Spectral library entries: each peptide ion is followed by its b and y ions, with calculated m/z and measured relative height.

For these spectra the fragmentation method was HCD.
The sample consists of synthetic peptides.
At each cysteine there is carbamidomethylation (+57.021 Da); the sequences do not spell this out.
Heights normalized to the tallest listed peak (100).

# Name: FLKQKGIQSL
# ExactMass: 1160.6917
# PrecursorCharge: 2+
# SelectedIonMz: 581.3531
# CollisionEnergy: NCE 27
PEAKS
132.1019	10 = y1
219.1339	36 = y2
261.1598	36 = b2
347.1925	20 = y3
389.2547	8 = b3
408.2605	3 = b7++
451.2769	87 = y8++
472.2898	37 = b8++
507.8189	34 = y9++
515.8058	34 = b9++
517.3133	22 = b4
645.4083	35 = b5
702.4297	5 = b6
773.4516	42 = y7
815.5138	29 = b7
901.5466	100 = y8
943.5724	26 = b8
1014.6306	6 = y9
1030.6044	3 = b9

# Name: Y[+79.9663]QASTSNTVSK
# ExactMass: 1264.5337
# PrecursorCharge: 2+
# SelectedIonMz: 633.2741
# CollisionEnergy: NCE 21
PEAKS
147.1128	4 = y1
234.1448	21 = y2
333.2133	5 = y3
372.0955	82 = b2
434.2609	4 = y4
443.1326	30 = b3
511.7593	7 = y10++
530.1647	11 = b4
548.3038	5 = y5
631.2123	4 = b5
635.3359	21 = y6
736.3835	24 = y7
823.4156	63 = y8
832.2873	2 = b7
894.4527	100 = y9
933.3350	3 = b8
1032.4034	7 = b9
1119.4354	2 = b10

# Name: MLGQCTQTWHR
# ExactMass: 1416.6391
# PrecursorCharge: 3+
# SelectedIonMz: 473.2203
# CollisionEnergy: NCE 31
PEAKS
175.1190	55 = y1
245.1318	23 = b2
312.1779	71 = y2
414.7092	3 = y6++
430.2119	2 = b4
494.7245	33 = y7++
498.2572	39 = y3
558.7538	15 = y8++
587.2645	100 = y9++
599.3049	57 = y4
643.8066	43 = y10++
727.3634	33 = y5
819.3488	2 = b7
828.4111	45 = y6
988.4418	60 = y7

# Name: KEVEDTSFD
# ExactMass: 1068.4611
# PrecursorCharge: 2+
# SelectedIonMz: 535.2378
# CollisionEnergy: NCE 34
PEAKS
134.0448	100 = y1
258.1448	11 = b2
281.1132	77 = y2
357.2133	16 = b3
486.2558	13 = b4
601.2828	15 = b5
702.3304	11 = b6
789.3625	51 = b7
936.4309	6 = b8

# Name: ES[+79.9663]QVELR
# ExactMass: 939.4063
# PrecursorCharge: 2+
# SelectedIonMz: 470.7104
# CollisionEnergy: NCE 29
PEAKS
175.1190	22 = y1
288.2030	49 = y2
297.0482	2 = b2
417.2456	100 = y3
516.3140	56 = y4
644.3726	8 = y5

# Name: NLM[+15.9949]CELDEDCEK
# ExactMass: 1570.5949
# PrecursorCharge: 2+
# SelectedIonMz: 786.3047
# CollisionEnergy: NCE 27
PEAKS
147.1128	8 = y1
228.1343	32 = b2
276.1554	6 = y2
375.1697	46 = b3
436.1860	19 = y3
535.2003	5 = b4
551.2130	27 = y4
599.2236	5 = y9++
664.2429	16 = b5
672.7413	75 = y10++
680.2556	32 = y5
729.2833	17 = y11++
795.2825	65 = y6
892.3539	3 = b7
908.3666	56 = y7
1021.3965	1 = b8
1037.4092	44 = y8
1136.4235	1 = b9
1197.4398	100 = y9
1344.4752	52 = y10

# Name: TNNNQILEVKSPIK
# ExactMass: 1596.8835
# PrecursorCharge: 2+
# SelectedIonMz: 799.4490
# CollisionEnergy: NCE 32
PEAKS
147.1128	36 = y1
216.0979	49 = b2
260.1969	7 = y2
330.1408	12 = b3
357.2496	61 = y3
444.1837	22 = b4
444.2816	86 = y4
572.2423	31 = b5
572.3766	39 = y5
577.8608	3 = y10++
634.8823	6 = y11++
671.4450	36 = y6
685.3264	8 = b6
691.9037	19 = y12++
726.3963	3 = b13++
748.9252	7 = y13++
800.4876	47 = y7
913.5717	100 = y8
927.4531	3 = b8
1026.6558	58 = y9
1154.7144	21 = y10
1241.6484	7 = b11
1268.7573	14 = y11
1382.8002	15 = y12

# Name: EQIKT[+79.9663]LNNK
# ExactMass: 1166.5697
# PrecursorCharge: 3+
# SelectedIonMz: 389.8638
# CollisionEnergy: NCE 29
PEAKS
147.1128	34 = y1
244.6450	6 = y4++
258.1085	18 = b2
261.1557	49 = y2
375.1987	100 = y3
399.1995	29 = y6++
455.7415	20 = y7++
488.2827	99 = y4